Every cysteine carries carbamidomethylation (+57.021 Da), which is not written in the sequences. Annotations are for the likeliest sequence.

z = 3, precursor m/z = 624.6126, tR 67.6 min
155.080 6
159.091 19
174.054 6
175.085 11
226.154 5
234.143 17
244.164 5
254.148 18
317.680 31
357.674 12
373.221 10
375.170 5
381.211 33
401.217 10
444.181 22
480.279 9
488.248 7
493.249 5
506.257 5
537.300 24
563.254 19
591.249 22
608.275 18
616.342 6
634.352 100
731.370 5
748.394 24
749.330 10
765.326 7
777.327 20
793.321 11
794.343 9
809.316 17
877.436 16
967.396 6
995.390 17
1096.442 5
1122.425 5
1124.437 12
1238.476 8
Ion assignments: 234.143 [y2 +SK] | 381.211 [y3 +F] | 480.279 [y4 +V] | 537.300 [y5 +G] | 634.352 [y6 +P] | 317.680 [y6++] | 748.394 [y7 +N] | 877.436 [y8 +E] | 444.181 [b4] | 591.249 [b5 +F] | 777.327 [b6 +W] | 995.390 [b7 +W[Dioxidation]] | 1124.437 [b8 +E] | 1238.476 [b9 +N] | 616.342 [y6-H2O] | 731.370 [y7-NH3] | 563.254 [a5] | 749.330 [a6] | 967.396 [a7] | 1096.442 [a8] | 155.080 [int. PG] | 254.148 [int. PGV] | 401.217 [int. PGVF] | 488.248 [int. PGVFS] | 159.091 [immonium W]
Candidates:
#1 DGDRFWW[Dioxidation]ENPGVFSK - 45%
#2 DGDRFW[Dioxidation]WENPGVFSK - 45%
From protein: Myeloperoxidase (Mpo, P11247) | Location: 648-662 | Taxon: Mus musculus | Observed mass: 1870.816 Da

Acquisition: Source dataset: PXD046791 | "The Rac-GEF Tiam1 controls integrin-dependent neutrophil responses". Sampled organism(s): Mus musculus. The sample was digested using trypsin. Which instrument and fragmentation? Orbitrap Fusion Lumos and HCD.